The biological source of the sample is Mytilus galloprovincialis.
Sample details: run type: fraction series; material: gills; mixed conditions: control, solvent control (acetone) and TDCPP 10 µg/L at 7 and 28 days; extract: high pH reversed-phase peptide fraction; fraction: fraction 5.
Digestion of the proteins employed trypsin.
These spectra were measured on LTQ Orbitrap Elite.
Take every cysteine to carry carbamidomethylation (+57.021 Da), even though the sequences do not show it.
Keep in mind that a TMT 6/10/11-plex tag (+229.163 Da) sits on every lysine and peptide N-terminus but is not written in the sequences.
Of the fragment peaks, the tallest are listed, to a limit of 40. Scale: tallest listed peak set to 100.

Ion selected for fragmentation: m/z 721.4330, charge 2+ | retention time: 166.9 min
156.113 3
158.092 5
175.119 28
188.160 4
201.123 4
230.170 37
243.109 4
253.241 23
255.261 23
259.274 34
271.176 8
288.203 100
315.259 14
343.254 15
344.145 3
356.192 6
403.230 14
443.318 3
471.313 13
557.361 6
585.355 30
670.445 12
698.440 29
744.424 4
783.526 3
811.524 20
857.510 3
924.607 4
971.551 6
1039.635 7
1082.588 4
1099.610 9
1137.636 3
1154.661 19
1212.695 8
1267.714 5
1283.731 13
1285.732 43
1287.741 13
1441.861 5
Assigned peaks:
- 175.12: y1 +R
- 288.20: y2 +I
- 403.23: y3 +D
- 744.42: y6 +LID
- 857.51: y7 +L
- 971.55: y8 +N
- 1099.61: y9 +Q
- 343.25: b1 +L
- 471.31: b2 +Q
- 585.36: b3 +N
- 698.44: b4 +L
- 811.52: b5 +L
- 924.61: b6 +I
- 1039.64: b7 +D
- 1154.66: b8 +D
- 158.09: y1-NH3
- 271.18: y2-NH3
- 1082.59: y9-NH3
- 1137.64: b8-NH3
- 315.26: a1
- 443.32: a2
- 557.36: a3
- 670.45: a4
- 783.53: a5
- 1441.86: precursor
- 243.11: internal QN
- 344.15: internal IDD
- 356.19: internal QNL
- 230.17: whole tag
Top hit: LQNLLIDDIR [secure, 99%]
Modifications: only the fixed ones
Share of listed intensity explained: 71%
Bond coverage: 9 of 9
Observed mass: 1440.851 Da